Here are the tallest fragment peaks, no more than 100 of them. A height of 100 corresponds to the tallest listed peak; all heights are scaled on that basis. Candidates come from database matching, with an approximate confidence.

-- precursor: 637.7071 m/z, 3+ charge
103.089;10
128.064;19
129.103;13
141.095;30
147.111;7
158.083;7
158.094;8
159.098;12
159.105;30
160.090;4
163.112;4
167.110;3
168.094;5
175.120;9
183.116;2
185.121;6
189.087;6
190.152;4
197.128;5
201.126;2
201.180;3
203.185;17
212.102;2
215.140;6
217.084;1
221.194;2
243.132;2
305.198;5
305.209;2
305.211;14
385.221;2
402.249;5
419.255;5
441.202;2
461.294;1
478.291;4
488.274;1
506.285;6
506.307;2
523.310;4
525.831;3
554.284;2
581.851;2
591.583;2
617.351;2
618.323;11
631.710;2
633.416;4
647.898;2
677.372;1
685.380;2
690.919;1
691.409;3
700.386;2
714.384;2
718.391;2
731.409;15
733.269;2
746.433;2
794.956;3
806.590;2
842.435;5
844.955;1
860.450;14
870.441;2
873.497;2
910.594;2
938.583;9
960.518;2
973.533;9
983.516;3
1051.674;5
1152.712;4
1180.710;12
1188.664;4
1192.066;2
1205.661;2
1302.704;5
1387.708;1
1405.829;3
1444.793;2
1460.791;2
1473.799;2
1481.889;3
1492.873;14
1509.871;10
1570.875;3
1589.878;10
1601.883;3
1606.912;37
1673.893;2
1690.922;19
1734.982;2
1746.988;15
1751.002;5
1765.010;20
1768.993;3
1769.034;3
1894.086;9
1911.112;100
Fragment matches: 1911.112 -> prec+, 731.409 -> y6+, 1492.873 -> y10+, 860.450 -> y7+, 305.211 -> tag ion, 1180.710 -> b5+, 618.323 -> y5+, 1509.871 -> b8+, 175.120 -> y1+, 973.533 -> y8+, 938.583 -> b3+, 158.094 -> y1-NH3+, 506.285 -> b2+, 402.249 -> y3+, 842.435 -> y7-H2O+, 1051.674 -> b4+, 419.255 -> b1+, 478.291 -> a2+, 1405.829 -> y9+, 1481.889 -> a8+, 714.384 -> y6-NH3+, 746.433 -> b8-H2O++, 910.594 -> a3+, 581.851 -> b5-H2O++, 631.710 -> prec-H2O+++, 385.221 -> y3-NH3+, 488.274 -> b2-H2O+, 690.919 -> b7++
Ranking: {"[+304.2054]-NSK[+304.2054]IEISELNR": "99%"}
PTMs: an iTRAQ 8-plex tag on the N-terminus and an iTRAQ 8-plex tag on K3
Precursor mass error: -2.7 ppm
Bonds covered: 9 of 10
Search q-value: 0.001
From protein: Keratin, type II cytoskeletal 1 (KRT1, P04264)
Position in protein: 393-403
Organism: Homo sapiens
Neutral mass: 1910.099 Da

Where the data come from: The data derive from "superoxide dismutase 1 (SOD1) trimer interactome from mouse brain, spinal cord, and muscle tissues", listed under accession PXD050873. Derived from Mus musculus. Digestion: trypsin. Acquisition instrument: 5800 TOF/TOF.